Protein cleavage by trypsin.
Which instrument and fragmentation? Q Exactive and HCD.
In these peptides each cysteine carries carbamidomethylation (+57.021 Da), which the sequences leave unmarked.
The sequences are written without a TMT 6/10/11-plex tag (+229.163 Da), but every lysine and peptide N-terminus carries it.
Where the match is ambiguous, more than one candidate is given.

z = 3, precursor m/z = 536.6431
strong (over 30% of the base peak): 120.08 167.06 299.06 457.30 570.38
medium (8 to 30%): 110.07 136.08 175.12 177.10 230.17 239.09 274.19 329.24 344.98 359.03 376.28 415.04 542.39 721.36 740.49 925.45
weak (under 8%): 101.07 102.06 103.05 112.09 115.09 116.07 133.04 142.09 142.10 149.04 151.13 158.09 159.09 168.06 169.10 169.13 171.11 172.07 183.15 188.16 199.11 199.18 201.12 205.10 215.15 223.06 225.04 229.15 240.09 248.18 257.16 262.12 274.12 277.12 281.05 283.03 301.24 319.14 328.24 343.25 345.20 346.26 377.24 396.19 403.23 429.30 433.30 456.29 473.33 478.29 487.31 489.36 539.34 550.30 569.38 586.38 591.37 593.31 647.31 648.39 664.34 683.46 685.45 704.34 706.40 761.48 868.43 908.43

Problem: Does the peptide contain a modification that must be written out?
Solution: The answer is no.

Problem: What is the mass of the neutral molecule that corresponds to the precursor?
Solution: 1606.907 Da. Working: subtract the proton mass 1.00728 from the m/z, then multiply by 3.

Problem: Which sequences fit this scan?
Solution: VQLIGFGNFEVR 99%

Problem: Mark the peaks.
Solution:
175.12	y1+ +R
274.19	y2+ +V
403.23	y3+ +E
550.30	y4+ +F
664.34	y5+ +N
721.36	y6+ +G
868.43	y7+ +F
925.45	y8+ +G
329.24	b1+ +V
457.30	b2+ +Q
570.38	b3+ +L
683.46	b4+ +I
740.49	b5+ +G
158.09	y1-NH3+
257.16	y2-NH3+
647.31	y5-NH3+
704.34	y6-NH3+
908.43	y8-NH3+
301.24	a1+
429.30	a2+
542.39	a3+
171.11	int. IG
172.07	int. GN
177.10	int. GF-CO
205.10	int. GF
262.12	int. NF
277.12	int. FE
319.14	int. FGN
101.07	Q immonium
102.06	E immonium
112.09	R-NH3 immonium
120.08	F immonium
230.17	intact tag

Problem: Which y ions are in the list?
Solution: y1, y2, y3, y4, y5, y6, y7 and y8.